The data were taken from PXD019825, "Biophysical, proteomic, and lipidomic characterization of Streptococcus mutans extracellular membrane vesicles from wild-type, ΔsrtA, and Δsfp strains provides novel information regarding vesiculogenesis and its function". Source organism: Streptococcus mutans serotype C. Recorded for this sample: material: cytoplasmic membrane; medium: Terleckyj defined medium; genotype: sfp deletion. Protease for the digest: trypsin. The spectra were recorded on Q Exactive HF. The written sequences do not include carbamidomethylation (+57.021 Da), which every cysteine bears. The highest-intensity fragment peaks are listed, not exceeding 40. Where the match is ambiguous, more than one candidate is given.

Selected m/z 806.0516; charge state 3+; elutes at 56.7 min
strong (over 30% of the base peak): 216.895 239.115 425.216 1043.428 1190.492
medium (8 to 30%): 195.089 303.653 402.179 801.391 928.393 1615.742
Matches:
1. THYNLTAPTVKFDETTGDYSR - strong, 90%
Mods: none
Calculated mass: 2415.1343 Da
Backbone bonds with an ion: 7 of 20
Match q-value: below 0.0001
Protein's organism: Streptococcus mutans
Precursor neutral mass: 2415.133 Da
Marked peaks: 239.115 b2 | 402.179 b3 | 425.216 y3 | 801.391 b7 | 928.393 y8 | 1043.428 y9 | 1190.492 y10 | 1615.742 y14